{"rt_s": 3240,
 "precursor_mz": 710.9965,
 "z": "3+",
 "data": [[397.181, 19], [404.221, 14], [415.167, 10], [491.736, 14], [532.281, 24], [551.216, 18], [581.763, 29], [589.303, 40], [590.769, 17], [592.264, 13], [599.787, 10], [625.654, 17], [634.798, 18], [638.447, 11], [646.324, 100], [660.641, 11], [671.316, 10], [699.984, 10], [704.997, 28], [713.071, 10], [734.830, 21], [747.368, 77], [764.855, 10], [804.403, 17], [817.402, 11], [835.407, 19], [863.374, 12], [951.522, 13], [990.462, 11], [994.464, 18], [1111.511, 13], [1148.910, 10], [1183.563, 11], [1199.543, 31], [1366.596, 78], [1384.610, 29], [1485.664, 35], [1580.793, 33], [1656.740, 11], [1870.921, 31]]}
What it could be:
1) (+57.02)-SDQYGRVFTSWTGGGAAASR: tentative
2) SD(+57.02)QYGRVFTSWTGGGAAASR: speculative
Peak identities, taking the likeliest candidate: y4 404.22 | y6 532.28 | b4 551.22 | y7 589.30 | b10-H2O 2+ 590.77 | b10 2+ 599.79 | y13 2+ 634.80 | y8 646.32 | p-H2O 3+ 705.00 | b12-NH3 2+ 734.83 | y9 747.37 | b9 1111.51 | b11-H2O 1366.60 | b11 1384.61 | b12 1485.66 | y16 1580.79 | b15 1656.74

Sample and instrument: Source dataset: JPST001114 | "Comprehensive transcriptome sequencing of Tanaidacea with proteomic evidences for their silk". Species: Zeuxo ezoensis. Enzymatic digestion was performed using trypsin. For these measurements the instrument was timsTOF Pro.